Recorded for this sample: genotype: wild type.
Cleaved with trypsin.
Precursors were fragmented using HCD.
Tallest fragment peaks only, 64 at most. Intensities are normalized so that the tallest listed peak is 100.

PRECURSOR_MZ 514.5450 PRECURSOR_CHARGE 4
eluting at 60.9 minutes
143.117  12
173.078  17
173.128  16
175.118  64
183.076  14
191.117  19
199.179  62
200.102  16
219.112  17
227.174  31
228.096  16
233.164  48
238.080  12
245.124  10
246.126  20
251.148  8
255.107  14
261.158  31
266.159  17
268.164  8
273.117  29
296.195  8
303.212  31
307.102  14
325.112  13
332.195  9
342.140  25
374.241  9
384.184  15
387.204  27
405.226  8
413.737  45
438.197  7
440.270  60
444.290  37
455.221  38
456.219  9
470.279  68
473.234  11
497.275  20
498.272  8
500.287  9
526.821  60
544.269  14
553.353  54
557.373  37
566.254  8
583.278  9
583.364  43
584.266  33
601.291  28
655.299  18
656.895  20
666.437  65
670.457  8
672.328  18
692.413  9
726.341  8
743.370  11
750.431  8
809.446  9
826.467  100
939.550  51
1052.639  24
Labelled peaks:
y1	175.118
internal AF-28	191.117
internal LL-28	199.179
internal AGA	200.102
internal AF	219.112
internal LL	227.174
internal FL-28	233.164
a2	245.124
internal LH	251.148
b2-18	255.107
internal FL	261.158
internal HK	266.159
b2	273.117
y2	303.212
internal AFL	332.195
b3-18	342.140
internal FLL	374.241
internal LLC[+57.0215]	387.204
y6-17^2+	405.226
y6^2+	413.737
y3	440.270
b4-18	455.221
y7^2+	470.279
b4	473.234
internal LLLC[+57.0215]	500.287
y8^2+	526.821
b5	544.269
y4	553.353
b6-18	583.278
y9^2+	583.364
b6-17	584.266
b6	601.291
b7-17	655.299
y10^2+	656.895
y5	666.437
b7	672.328
y11^2+	692.413
b8-17	726.341
b8	743.370
y6-17	809.446
y6	826.467
y7	939.550
y8	1052.639
Matches:
- [+57.0215]-NTSLAGAAFLLLC[+57.0215]LLHKR, medium, 65%
- something unlisted, very low, 35%
Precursor neutral mass: 2054.151 Da